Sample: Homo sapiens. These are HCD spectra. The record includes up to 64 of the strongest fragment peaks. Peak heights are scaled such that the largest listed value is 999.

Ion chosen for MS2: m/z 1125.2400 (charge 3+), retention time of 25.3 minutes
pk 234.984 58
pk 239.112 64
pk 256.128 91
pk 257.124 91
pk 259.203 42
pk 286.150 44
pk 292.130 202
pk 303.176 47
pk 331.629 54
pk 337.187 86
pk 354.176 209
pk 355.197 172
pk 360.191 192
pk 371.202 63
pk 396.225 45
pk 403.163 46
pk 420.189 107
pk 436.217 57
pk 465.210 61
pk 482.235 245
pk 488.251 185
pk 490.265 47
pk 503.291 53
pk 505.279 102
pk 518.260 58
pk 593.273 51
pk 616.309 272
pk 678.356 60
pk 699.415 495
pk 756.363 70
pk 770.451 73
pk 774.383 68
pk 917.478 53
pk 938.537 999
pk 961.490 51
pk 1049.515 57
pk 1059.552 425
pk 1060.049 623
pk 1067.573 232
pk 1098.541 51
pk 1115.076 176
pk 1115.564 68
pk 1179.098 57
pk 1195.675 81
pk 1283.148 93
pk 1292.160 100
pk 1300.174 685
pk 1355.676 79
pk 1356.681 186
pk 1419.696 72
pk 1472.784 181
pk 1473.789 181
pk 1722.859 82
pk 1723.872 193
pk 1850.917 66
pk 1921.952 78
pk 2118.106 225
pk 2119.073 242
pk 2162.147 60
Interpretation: SAPVYQQPQQQPVAQSYGGYKEPAAPVSIQR via the M+1 peak
Estimated confidence: 90%
Monoisotopic mass: 3371.6899 Da
Matched intensity: 83%
Source protein: LIM and SH3 domain protein 1 (LASP1, Q14847)
Taxon: Homo sapiens
Precursor neutral mass: 3372.698 Da (M+1 peak)
Stretches of unproven order: S1-P3, P8-Q11, P12-V13, S16-Y17, G18-Y20, P23-A24, P26-V27, S28-I29, Q30-R31
Peak identities:
pk 234.984 58 ?
pk 239.112 64 ?
pk 256.128 91 b3+
pk 257.124 91 QQ internal
pk 259.203 42 ?
pk 286.150 44 y2-NH3+
pk 292.130 202 YQ internal
pk 303.176 47 y2+
pk 331.629 54 ?
pk 337.187 86 b4-H2O+
pk 354.176 209 QQP internal
pk 355.197 172 b4+
pk 360.191 192 PVY internal
pk 371.202 63 ?
pk 396.225 45 QPVA internal
pk 403.163 46 ?
pk 420.189 107 YQQ internal
pk 436.217 57 ?
pk 465.210 61 ?
pk 482.235 245 QQPQ internal
pk 488.251 185 PVYQ internal
pk 490.265 47 a5+
pk 503.291 53 y4+
pk 505.279 102 ?
pk 518.260 58 b5+
pk 593.273 51 ?
pk 616.309 272 PVYQQ internal
pk 678.356 60 PQQQPV internal
pk 699.415 495 y6+
pk 756.363 70 b7-H2O+
pk 770.451 73 y7+
pk 774.383 68 b7+
pk 917.478 53 ?
pk 938.537 999 y9+
pk 961.490 51 y18++
pk 1049.515 57 ?
pk 1059.552 425 y20++
pk 1060.049 623 y20++ isotope
pk 1067.573 232 y10+
pk 1098.541 51 ?
pk 1115.076 176 y21-NH3++
pk 1115.564 68 ?
pk 1179.098 57 y22-NH3++
pk 1195.675 81 y11+
pk 1283.148 93 ?
pk 1292.160 100 ?
pk 1300.174 685 y24++
pk 1355.676 79 y25-NH3++
pk 1356.681 186 ?
pk 1419.696 72 y26-NH3++
pk 1472.784 181 y14+
pk 1473.789 181 y14+ isotope
pk 1722.859 82 y16+
pk 1723.872 193 y16+ isotope
pk 1850.917 66 y17+
pk 1921.952 78 y18+
pk 2118.106 225 y20+
pk 2119.073 242 ?
pk 2162.147 60 ?